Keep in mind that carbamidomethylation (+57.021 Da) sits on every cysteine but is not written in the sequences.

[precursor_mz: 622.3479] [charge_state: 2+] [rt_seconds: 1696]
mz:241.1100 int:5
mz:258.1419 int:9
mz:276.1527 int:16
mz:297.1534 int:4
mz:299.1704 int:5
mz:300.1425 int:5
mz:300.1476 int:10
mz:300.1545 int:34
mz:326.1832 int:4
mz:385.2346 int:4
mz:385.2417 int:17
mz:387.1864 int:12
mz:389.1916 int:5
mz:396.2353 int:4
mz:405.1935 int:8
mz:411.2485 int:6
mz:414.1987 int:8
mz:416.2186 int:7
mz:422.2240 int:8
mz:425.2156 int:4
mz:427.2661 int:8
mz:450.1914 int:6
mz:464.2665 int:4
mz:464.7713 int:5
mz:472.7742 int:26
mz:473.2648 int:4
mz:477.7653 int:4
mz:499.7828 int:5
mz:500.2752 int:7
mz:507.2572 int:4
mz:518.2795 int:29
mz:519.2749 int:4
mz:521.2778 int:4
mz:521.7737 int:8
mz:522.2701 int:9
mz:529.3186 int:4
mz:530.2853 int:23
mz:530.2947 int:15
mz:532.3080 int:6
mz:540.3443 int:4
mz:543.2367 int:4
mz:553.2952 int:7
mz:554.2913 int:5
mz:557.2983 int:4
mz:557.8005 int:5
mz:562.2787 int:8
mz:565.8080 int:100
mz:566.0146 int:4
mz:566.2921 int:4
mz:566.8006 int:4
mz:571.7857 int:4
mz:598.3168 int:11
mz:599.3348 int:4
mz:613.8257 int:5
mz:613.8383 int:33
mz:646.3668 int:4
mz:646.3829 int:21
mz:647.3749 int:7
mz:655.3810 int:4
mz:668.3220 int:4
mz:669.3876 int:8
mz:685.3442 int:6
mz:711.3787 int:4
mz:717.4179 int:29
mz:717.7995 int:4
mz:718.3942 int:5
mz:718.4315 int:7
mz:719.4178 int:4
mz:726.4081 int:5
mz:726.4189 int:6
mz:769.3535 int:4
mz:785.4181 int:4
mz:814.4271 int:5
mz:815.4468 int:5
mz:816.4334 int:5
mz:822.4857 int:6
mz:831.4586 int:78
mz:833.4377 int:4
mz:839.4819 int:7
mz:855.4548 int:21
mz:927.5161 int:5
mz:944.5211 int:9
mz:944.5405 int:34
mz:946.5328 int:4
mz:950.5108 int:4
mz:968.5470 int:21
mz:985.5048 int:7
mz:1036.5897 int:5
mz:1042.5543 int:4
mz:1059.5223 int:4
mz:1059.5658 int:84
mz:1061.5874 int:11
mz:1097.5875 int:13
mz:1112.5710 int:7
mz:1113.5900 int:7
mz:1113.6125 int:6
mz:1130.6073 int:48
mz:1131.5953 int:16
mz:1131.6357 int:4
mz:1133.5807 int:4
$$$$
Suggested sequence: IADLNAKLEEK
Reliability: 99%
PTMs: none | Elemental formula: C54H94N14O19 | Calculated mass: 1242.6820 Da | Error: -0.6 ppm | Share of listed intensity explained: 66% | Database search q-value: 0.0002 | Source protein: Chromosome partition protein Smc (NEF87_004941, A0ABY6HYP9) | Residues: 205-215 | Protein's organism: Candidatus Lokiarchaeum
Interpreted peaks: 276.1527 (y2); 405.1935 (y3); 518.2795 (y4); 646.3829 (y5); 717.4179 (y6); 831.4586 (y7); 944.5405 (y8); 472.7742 (y8^2); 1059.5658 (y9); 530.2853 (y9^2); 1130.6073 (y10); 565.8080 (y10^2); 300.1545 (b3); 598.3168 (b6); 726.4189 (b7); 839.4819 (b8); 968.5470 (b9); 1097.5875 (b10); 258.1419 (y2-H2O); 387.1864 (y3-H2O); 500.2752 (y4-H2O); 814.4271 (y7-NH3); 927.5161 (y8-NH3); 464.2665 (y8-NH3^2); 1042.5543 (y9-NH3); 521.2778 (y9-H2O^2); 521.7737 (y9-NH3^2); 1113.5900 (y10-NH3); 557.2983 (y10-NH3^2); 822.4857 (b8-NH3); 411.2485 (b8-H2O^2); 613.8383 (parent-NH3^2); 299.1704 (int(LNA)); 414.1987 (int(ADLN)); 427.2661 (int(LNAK)); 557.8005 (y10-NH3^2 13C)

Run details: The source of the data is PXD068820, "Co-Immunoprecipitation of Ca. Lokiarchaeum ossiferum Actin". The sample material stems from Candidatus Lokiarchaeum ossiferum. Protein cleavage by trypsin. Instrument of acquisition: timsTOF HT.